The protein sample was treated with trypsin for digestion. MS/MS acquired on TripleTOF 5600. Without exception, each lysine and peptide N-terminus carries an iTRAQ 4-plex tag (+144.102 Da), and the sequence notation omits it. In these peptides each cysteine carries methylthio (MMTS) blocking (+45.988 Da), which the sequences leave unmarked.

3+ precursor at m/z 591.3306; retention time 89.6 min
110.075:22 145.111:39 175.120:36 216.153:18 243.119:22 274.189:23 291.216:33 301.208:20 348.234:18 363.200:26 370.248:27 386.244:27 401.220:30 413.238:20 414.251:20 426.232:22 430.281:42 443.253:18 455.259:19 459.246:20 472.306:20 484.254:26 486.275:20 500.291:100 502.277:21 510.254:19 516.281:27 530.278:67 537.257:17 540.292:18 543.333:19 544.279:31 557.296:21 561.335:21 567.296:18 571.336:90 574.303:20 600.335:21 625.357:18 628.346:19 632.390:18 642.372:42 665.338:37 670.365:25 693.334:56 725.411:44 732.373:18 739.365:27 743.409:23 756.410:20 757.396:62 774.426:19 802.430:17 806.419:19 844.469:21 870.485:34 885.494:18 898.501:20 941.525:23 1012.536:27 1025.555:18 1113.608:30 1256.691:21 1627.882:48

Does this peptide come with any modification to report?
Negative.

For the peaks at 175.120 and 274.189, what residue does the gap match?
The distance between the peaks is 99.069, which fits the residue mass of valine (V), 99.068.

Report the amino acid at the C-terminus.
R, that is, arginine.

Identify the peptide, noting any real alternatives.
LAGNAATAALSAADRVR
ID confidence: 0.99

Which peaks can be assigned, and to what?
175.120 y1, 274.189 y2, 774.426 y7, 571.336 b5, 642.372 b6, 885.494 b9, 670.365 y6-NH3, 756.410 y7-H2O, 757.396 y7-NH3, 870.485 y8-NH3, 941.525 y9-NH3, 1113.608 y11-NH3, 628.346 y13-NH3^2+, 725.411 b7-H2O, 145.111 intact tag

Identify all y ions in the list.
y1, y2 and y7.